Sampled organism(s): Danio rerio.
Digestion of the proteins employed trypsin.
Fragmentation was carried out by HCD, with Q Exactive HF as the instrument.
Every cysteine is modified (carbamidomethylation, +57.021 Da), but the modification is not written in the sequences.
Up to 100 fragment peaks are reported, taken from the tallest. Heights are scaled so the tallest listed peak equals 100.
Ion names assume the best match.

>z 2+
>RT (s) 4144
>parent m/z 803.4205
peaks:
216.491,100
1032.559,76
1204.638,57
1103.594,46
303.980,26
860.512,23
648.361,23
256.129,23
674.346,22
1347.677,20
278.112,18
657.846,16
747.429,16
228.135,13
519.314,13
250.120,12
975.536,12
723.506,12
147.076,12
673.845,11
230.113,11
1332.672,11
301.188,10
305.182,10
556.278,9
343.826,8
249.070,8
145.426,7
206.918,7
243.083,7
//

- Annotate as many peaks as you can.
  a2	147.076
int VQ	228.135
int QT	230.113
b3-H2O	256.129
y3	305.182
y5	519.314
b6-H2O	556.278
y6	648.361
y13-H2O^2+	657.846
y7	747.429
y8	860.512
y9	975.536
y10	1032.559
y11	1103.594
y12	1204.638

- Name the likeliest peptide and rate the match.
  SSVQTAGDLVETLGTK - confident

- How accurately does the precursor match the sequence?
  Calc. m/z 803.4201, error +0.4 ppm.

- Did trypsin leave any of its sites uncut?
  Zero.